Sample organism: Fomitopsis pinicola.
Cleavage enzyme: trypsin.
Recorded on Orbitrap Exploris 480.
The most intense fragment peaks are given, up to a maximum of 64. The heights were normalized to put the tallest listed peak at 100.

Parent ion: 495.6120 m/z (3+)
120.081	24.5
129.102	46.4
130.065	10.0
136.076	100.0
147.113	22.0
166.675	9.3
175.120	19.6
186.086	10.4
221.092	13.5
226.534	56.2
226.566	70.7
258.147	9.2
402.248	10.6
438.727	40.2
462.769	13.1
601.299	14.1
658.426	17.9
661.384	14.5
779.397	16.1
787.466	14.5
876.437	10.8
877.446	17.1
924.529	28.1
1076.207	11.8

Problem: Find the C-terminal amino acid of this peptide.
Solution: R, that is, arginine.

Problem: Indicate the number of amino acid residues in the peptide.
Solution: Peptide length = 13 residues.

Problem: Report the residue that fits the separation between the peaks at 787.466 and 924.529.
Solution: Peak-to-peak difference 137.063; matches histidine (H), residue mass 137.059.

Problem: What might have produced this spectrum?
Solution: YGQVIHEASVLLR
How sure: 0.99

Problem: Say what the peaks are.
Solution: 136.076 (immonium Y), 175.120 (y1), 221.092 (b2), 258.147 (internal ASV), 462.769 (y8++), 658.426 (y6), 661.384 (y12++), 787.466 (y7), 924.529 (y8)

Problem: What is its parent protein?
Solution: ARM repeat-containing protein (FOMPIDRAFT_148769, S8FBW6, Fomitopsis schrenkii), residues 963 to 975.

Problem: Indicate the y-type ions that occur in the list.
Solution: y1, y6, y7, y8 and y12.

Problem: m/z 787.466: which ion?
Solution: m/z 787.466 is assigned as y7, that is, the last 7 residues (EASVLLR), charge 1+.

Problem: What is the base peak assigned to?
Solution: The ion at m/z 136.076 is immonium Y, corresponding to the immonium ion of tyrosine.